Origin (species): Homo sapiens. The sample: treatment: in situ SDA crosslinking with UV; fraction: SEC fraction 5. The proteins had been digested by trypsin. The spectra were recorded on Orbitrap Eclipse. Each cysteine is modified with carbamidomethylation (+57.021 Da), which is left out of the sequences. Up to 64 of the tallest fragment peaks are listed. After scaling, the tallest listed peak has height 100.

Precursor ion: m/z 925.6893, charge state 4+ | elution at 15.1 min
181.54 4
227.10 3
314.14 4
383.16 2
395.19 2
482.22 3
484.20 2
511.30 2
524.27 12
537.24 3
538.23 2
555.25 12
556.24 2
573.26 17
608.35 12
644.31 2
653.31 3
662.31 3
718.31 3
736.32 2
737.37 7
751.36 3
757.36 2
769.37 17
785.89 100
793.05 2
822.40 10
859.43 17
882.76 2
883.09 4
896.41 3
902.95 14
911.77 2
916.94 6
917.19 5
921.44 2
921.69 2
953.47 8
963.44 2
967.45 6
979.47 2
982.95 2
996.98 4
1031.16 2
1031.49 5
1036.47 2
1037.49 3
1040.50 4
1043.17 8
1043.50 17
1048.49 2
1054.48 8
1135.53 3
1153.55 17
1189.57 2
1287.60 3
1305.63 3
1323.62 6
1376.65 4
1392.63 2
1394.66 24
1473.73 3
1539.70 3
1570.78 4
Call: AGQGTSAPPEASPTAAPESSTSFPPAPTSGMSHPPPAAR
Confidence in the match: 90%
Mods: none | Chemical formula: C158H243N45O56S | Monoisotopic mass: 3698.7271 Da | Share of listed intensity explained: 82% | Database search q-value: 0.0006 | Source protein: UV excision repair protein RAD23 homolog A (RAD23A, P54725) | Neutral mass: 3698.728 Da
Annotation:
m/z 227.10: int(PE)
m/z 314.14: int(PES)
m/z 395.19: int(APPE)
m/z 482.22: int(PPEAS)
m/z 511.30: y5
m/z 524.27: y16^3+
m/z 555.25: b7-H2O
m/z 556.24: b7-NH3
m/z 573.26: b7
m/z 608.35: y6
m/z 737.37: y15^2+
m/z 769.37: y23^3+
m/z 785.89: y16^2+
m/z 793.05: y24^3+
m/z 859.43: y17^2+
m/z 882.76: y27^3+
m/z 883.09: y27^3+ M+1
m/z 896.41: b10
m/z 902.95: y18^2+
m/z 911.77: y28^3+
m/z 921.44: prec-NH3^4+
m/z 921.69: prec-NH3^4+ M+1
m/z 953.47: y19^2+
m/z 967.45: b11
m/z 996.98: y20^2+
m/z 1031.49: y21-H2O^2+
m/z 1036.47: b12-H2O
m/z 1040.50: y21^2+
m/z 1043.17: y32^3+
m/z 1043.50: y32^3+ M+1
m/z 1054.48: b12
m/z 1153.55: y23^2+
m/z 1305.63: y13
m/z 1323.62: b15
m/z 1376.65: b16-H2O
m/z 1394.66: b16
m/z 1473.73: y15
m/z 1570.78: y16